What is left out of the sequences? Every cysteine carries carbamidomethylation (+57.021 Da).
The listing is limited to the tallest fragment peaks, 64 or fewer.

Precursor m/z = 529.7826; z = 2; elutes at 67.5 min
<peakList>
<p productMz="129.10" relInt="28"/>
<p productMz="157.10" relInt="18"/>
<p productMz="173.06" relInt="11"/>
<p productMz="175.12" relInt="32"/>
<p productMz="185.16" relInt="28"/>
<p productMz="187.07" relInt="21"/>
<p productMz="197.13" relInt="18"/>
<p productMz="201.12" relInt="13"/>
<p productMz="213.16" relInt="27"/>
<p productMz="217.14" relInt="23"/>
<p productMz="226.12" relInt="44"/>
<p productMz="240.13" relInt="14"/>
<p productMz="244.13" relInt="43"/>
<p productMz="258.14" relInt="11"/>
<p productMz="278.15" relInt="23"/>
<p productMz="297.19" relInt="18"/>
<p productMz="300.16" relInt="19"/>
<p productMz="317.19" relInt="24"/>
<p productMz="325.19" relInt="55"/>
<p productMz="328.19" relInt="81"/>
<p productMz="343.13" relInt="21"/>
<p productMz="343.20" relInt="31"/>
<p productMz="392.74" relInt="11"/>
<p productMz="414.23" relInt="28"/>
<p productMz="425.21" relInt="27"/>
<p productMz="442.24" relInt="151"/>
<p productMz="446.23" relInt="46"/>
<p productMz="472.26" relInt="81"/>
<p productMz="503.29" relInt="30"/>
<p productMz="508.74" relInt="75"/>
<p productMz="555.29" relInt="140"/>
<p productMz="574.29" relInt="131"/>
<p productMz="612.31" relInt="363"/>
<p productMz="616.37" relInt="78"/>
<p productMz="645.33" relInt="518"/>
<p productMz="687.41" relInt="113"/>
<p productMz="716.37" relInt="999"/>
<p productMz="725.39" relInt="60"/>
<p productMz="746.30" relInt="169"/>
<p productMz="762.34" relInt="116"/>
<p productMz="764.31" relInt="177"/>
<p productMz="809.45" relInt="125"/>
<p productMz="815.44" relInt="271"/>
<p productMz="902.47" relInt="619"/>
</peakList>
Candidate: (carb)-LSVAAQEAAR, 0.85; or anything else, 0.15
Modifications: carbamylation on the N-terminus | Calculated monoisotopic mass: 1057.5516 Da | Precursor mass error: -0.9 ppm | Explained intensity: 59% | Protein: Plectin (PLEC, Q15149) | Protein positions: 2420-2429 | Protein's organism: Homo sapiens | Precursor neutral mass: 1057.551 Da | Stretches of unproven order: none
Matched peaks: [(175.12, "y1"), (317.19, "y3"), (446.23, "y4"), (574.29, "y5"), (645.33, "y6"), (716.37, "y7"), (815.44, "y8"), (902.47, "y9"), (157.10, "b1"), (244.13, "b2"), (343.20, "b3"), (414.23, "b4"), (226.12, "b2-H2O"), (325.19, "b3-H2O"), (129.10, "a1"), (240.13, "internal SVA-H2O"), (258.14, "internal SVA")]

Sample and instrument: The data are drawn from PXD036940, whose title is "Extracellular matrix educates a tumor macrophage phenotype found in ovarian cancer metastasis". The material is from Homo sapiens. Decellularized tissue sections; ECM enriched, solubilized in 8 M urea, reduced, alkylated, Lys-C and trypsin digested; label-free nanoUPLC-MS/MS (Orbitrap), Mascot search. The sample: clinical group: ovarian cancer metastasis; extract: ECM enrichment, urea solubilization, trypsin digest. The sample was digested using trypsin. Measured on Q Exactive.